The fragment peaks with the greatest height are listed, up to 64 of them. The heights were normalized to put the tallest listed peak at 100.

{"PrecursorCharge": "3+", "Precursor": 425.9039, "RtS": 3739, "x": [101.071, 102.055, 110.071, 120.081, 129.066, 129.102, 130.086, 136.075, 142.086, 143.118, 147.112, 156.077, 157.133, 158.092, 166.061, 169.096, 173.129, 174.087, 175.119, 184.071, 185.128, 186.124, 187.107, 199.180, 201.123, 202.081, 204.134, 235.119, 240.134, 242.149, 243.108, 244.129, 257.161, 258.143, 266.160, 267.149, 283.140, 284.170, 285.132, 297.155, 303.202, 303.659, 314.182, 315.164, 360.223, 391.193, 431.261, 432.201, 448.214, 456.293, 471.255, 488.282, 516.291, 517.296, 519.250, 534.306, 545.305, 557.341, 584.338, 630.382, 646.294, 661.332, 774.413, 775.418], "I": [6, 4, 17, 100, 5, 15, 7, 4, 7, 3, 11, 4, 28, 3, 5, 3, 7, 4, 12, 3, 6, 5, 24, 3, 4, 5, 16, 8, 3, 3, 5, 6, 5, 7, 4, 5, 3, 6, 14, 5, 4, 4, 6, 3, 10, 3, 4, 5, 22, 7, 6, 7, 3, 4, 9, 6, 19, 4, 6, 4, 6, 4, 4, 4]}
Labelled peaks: {"147.112": "y1 +K", "204.134": "y2 +G", "303.202": "y3 +V", "360.223": "y4 +G", "431.261": "y5 +A", "488.282": "y6 +G", "545.305": "y7 +G", "471.255": "b5", "584.338": "b6 +L", "129.102": "y1-H2O", "130.086": "y1-NH3", "186.124": "y2-H2O", "187.107": "y2-NH3", "283.140": "b3-H2O", "243.108": "internal-GGAG", "120.081": "imm. F"}
Best candidate: GGK(cm)IGLFGGAGVGK [70%]

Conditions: The study's record names Caenorhabditis elegans and Homo sapiens. Cleavage enzyme: trypsin. Instrument = Q Exactive HF; fragmentation = HCD.